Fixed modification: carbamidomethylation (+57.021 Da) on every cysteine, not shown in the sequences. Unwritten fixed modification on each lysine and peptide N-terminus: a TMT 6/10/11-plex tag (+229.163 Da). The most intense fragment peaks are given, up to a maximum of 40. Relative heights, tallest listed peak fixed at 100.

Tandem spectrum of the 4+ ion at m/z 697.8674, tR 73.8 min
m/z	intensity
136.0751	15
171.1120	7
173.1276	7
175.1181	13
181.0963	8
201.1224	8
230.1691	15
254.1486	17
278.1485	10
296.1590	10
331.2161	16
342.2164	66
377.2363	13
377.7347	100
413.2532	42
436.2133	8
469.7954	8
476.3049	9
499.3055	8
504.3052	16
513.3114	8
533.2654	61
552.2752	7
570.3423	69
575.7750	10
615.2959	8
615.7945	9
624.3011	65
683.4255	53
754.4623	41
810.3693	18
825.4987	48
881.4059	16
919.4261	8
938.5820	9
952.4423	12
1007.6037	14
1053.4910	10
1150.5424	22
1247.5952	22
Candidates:
1. TPAALAALSLTGSGTPPTAANYPSSSR (confident)
Mass error: -7.2 ppm
Bonds covered: 16 of 26
Protein: Serine/arginine repetitive matrix protein 2 (Srrm2, Q8BTI8)
Position in protein: 2254-2280
Observed mass: 2787.440 Da
Order not shown by the fragments: P2-A3, S9-T15, N21-Y22
Ion assignments: 136.08 [Y immonium] | 173.13 [internal-LS-CO] | 175.12 [y1] | 201.12 [internal-LS] | 230.17 [tag ion] | 278.15 [internal-TPP-H2O] | 296.16 [internal-TPP] | 331.22 [b1] | 436.21 [y4] | 499.31 [b3] | 533.27 [y5] | 552.28 [internal-PPTAAN] | 570.34 [b4] | 575.78 [y11 2+] | 615.30 [y12-H2O 2+] | 615.79 [y12-H2O 2+ iso1] | 624.30 [y12 2+] | 683.43 [b5] | 754.46 [b6] | 810.37 [y7] | 825.50 [b7] | 881.41 [y8] | 938.58 [b8] | 952.44 [y9] | 1007.60 [b9-H2O] | 1053.49 [y10] | 1150.54 [y11] | 1247.60 [y12]

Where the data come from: The sample under study is from Mus musculus. Recorded for this sample: material: CD4+ T cell blasts; extract: streptavidin affinity purification; mixed: p110δ-AviTag vs control pull-down, unstimulated vs TCR-stimulated. Enzyme: trypsin. The fragmentation method was HCD, and the measurements were made on Q Exactive Plus.